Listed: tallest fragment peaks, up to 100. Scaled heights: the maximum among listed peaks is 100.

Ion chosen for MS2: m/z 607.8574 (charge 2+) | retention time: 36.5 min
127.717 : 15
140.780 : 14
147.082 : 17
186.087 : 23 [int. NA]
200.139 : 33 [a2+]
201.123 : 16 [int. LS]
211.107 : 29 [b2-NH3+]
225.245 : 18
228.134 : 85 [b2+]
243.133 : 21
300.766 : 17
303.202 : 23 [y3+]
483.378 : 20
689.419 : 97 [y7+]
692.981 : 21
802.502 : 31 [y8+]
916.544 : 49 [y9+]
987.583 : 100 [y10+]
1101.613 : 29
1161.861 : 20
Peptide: INANLSSVIGVK, probability 0.99
Chemical formula: C53H95N15O17 | Theoretical neutral mass: 1213.7030 Da | Share of listed intensity explained: 72% | Backbone bonds with an ion: 5 of 11 | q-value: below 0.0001 | Species: Flavobacterium johnsoniae | Observed mass: 1213.700 Da | Stretches of unproven order: I1-N2, S6-I9, G10-K12

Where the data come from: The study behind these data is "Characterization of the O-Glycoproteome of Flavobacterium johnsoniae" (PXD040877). Sampled organism(s): Flavobacterium johnsoniae UW101. Conditions of this sample: strain: UW101; extract: SDS-PAGE gel bands, trypsin digest. Proteins were cut into peptides with trypsin. Note that the instrument was Orbitrap Fusion Lumos.